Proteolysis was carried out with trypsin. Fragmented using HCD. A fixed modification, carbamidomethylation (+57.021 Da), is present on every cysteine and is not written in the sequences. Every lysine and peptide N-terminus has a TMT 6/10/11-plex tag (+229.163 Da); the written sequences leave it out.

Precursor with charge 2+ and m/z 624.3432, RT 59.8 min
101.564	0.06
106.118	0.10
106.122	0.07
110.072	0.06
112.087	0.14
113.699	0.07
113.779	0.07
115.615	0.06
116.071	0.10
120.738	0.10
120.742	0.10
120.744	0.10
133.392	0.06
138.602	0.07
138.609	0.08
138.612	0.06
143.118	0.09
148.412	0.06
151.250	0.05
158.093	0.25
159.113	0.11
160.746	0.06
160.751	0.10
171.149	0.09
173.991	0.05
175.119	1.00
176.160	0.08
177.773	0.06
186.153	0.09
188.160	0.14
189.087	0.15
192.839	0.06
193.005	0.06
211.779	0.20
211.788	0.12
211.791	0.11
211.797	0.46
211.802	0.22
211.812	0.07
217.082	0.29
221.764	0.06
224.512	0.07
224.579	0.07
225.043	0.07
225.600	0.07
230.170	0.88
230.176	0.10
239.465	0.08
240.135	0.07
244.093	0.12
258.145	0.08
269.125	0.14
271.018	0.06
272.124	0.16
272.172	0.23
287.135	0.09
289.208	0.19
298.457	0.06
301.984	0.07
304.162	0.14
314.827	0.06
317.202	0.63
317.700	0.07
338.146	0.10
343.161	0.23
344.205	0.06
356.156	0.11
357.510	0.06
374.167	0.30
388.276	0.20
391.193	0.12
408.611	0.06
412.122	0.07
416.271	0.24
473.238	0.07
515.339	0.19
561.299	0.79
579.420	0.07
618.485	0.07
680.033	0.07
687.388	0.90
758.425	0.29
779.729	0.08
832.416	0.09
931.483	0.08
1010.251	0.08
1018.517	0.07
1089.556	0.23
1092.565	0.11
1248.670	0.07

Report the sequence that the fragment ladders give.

Precursor: m/z 624.3432; charge: 2+; neutral mass: 1246.672 Da.

y series, read from the C-terminus, starting from water plus a proton (19.018):
y1 175.119: +156.101 = R
y2 304.162: +129.043 = E
y3 391.193: +87.031 = S
y5 561.299: +170.106 = a gap that could be A + V, or G + L/I
y? 832.416: +271.117 = a gap that could be D + R
y? 931.483: +99.067 = V
What is left from the last y ion to MH+: 316.20 = S with the terminal +229.16

Beginning at a proton (1.007), read the b ions from the N-terminus:
b1 317.202: +316.195 = S with the terminal +229.16
b2 416.271: +99.069 = V
b3 515.339: +99.068 = V
b5 687.388: +172.049 = a gap that could be D + G
b6 758.425: +71.037 = A

Joining the ladders at b 758.425 and y 391.193: 99.07 = V

Reading, N- to C-terminus: SVV[gap 172.049]AVSER (unresolved stretches are given as masses).

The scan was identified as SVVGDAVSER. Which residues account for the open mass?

172.049 = GD (calculated 172.048)
Calculated mass 1246.672 Da; observed 1246.672 Da.

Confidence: near certain, 99%
Interpreted peaks: 112.087 (imm R-17); 158.093 (y1-17); 175.119 (y1); 189.087 (internal SE-28); 217.082 (internal SE); 230.170 (tag ion); 240.135 (internal AVS-18); 244.093 (internal GDA); 258.145 (internal AVS); 272.124 (internal VGD); 287.135 (y2-17); 289.208 (a1); 304.162 (y2); 317.202 (b1); 343.161 (internal VGDA); 374.167 (y3-17); 388.276 (a2); 391.193 (y3); 416.271 (b2); 473.238 (y4-17); 515.339 (b3); 561.299 (y5); 687.388 (b5); 758.425 (b6); 832.416 (y8); 931.483 (y9)